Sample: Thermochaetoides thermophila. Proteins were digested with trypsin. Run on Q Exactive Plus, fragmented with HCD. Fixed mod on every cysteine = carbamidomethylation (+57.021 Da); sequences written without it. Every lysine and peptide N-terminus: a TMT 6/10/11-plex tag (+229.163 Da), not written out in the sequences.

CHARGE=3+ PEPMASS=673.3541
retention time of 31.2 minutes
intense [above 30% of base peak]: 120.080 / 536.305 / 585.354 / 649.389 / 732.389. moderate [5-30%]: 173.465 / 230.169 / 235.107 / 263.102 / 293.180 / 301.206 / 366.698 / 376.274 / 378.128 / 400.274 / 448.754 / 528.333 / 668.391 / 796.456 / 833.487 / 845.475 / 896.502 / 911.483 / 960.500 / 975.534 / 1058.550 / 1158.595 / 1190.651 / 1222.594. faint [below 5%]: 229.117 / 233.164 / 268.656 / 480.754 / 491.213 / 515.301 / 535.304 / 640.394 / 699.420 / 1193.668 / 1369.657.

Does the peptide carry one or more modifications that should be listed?
Yes. On the peptide: oxidation on M5.

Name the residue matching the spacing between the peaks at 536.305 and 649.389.
A residue mass of 113.084, that of leucine or isoleucine (L/I), matches the observed gap of 113.084.

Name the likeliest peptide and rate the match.
1) AVQGM[Oxidation]LDFDFICK [99%]

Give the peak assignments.
120.080 F immonium
229.117 internal-LD
230.169 whole tag
235.107 internal-DF-28
263.102 internal-DF
268.656 y2(2+)
301.206 b1
376.274 y1
378.128 internal-DFD
400.274 b2
491.213 internal-LDFD
528.333 b3
536.305 y2
585.354 b4
649.389 y3
668.391 b5-64
732.389 b5
796.456 y4
845.475 b6
896.502 b7-64
911.483 y5
960.500 b7
1058.550 y6
1158.595 b9-64
1222.594 b9
1369.657 b10